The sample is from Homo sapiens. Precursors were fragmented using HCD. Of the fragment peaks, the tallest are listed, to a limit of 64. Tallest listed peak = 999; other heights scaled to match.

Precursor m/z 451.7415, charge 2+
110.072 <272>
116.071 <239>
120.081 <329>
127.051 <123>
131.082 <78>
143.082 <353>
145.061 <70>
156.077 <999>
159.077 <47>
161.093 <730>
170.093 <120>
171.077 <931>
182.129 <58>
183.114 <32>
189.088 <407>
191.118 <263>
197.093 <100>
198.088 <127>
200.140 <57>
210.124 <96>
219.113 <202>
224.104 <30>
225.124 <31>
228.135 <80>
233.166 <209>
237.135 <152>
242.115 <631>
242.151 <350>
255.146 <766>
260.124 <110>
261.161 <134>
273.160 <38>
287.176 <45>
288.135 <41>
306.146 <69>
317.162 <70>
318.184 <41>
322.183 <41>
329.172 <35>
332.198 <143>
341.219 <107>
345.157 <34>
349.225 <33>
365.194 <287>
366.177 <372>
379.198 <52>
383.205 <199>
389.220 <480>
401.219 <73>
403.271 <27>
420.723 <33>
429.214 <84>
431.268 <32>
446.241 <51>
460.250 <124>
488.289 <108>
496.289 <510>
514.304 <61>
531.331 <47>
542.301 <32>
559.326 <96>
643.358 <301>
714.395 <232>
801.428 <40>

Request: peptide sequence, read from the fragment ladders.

The 2+ precursor at m/z 451.7415 corresponds to a neutral mass of 901.468 Da.

Beginning at water plus a proton (19.018), read the y ions from the C-terminus:
y1 156.077: +137.059 = H
y2 255.146: +99.069 = V
y3 383.205: +128.059 = Q
y4 496.289: +113.084 = L/I
y5 643.358: +147.069 = F
y6 714.395: +71.037 = A
y7 801.428: +87.033 = S
Beyond the last y ion, up to the whole peptide (MH+): 101.05 = T

In the b series, reading runs from the N-terminus and begins at a proton (1.007):
b2 189.088: +188.081 = a gap that fits G + M, or S + T (order open)
b3 260.124: +71.036 = A

Assigned peptide TSAFIQVH, theoretical mass 901.466 Da. The masses do not tell L from I, so that choice is not read from the ladders.

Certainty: 99%
Assignments:
110.072 imm H
120.081 imm F
131.082 int SA-CO
156.077 y(1)
159.077 int SA
161.093 a(2)
171.077 b(2)-H2O
189.088 b(2)
191.118 int AF-CO
200.140 int QV-CO
219.113 int AF
228.135 int QV
233.166 int FI-CO
237.135 y(2)-H2O
242.115 b(3)-H2O
242.151 int IQ
255.146 y(2)
260.124 b(3)
261.161 int FI
288.135 int SAF-H2O
306.146 int SAF
322.183 y(5)++
332.198 int AFI
341.219 int IQV
365.194 y(3)-H2O
366.177 y(3)-NH3
383.205 y(3)
389.220 int FIQ
401.219 y(7)++
488.289 int FIQV
496.289 y(4)
643.358 y(5)
714.395 y(6)
801.428 y(7)